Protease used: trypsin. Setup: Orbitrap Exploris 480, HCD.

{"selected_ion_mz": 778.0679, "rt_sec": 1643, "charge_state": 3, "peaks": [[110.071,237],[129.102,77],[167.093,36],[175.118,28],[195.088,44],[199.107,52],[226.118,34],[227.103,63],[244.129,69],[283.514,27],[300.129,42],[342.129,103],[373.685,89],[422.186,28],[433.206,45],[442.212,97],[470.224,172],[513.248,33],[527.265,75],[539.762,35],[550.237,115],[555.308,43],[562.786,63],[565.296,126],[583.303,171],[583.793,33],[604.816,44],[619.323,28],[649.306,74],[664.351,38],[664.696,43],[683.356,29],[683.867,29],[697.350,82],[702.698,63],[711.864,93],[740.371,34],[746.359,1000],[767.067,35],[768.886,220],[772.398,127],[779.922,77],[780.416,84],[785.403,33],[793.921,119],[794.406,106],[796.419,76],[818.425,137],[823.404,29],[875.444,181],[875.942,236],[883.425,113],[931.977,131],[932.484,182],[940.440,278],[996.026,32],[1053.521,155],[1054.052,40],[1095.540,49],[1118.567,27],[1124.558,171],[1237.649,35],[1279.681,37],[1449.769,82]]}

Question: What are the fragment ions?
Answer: 175.118: y_1 +R; 422.186: y_4 +SGC; 550.237: y_6 +GA; 649.306: y_7 +V; 746.359: y_8 +P; 373.685: y_8++; 883.425: y_9 +H; 442.212: y_9++; 940.440: y_10 +G; 1053.521: y_11 +L; 527.265: y_11++; 1124.558: y_12 +A; 562.786: y_12++; 1237.649: y_13 +I; 619.323: y_13++; 683.356: y_15++ +GA; 711.864: y_16++ +G; 768.886: y_17++ +N; 818.425: y_18++ +V; 875.444: y_19++ +N; 931.977: y_20++ +L; 996.026: y_21++ +K; 702.698: y_22+++ +D; 227.103: b_2 +PE; 342.129: b_3 +D; 470.224: b_4 +K; 583.303: b_5 +L; 697.350: b_6 +N; 796.419: b_7 +V; 1095.540: b_11; 604.816: b_12++ +I; 1279.681: b_13 +A; 1449.769: b_15 +LG; 793.921: b_16++ +H; 433.206: y_9-H2O++; 565.296: b_5-H2O; 539.762: b_11-NH3++; 785.403: b_16-NH3++; 199.107: a_2; 772.398: parent-NH3+++; 167.093: internal GH-CO; 195.088: internal GH; 244.129: internal DK; 300.129: internal NGGA; 110.071: immonium H; 875.942: y_19++ isotope; 932.484: y_20++ isotope

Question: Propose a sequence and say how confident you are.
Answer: PEDKLNVNGGAIALGHPVGASGCR - firm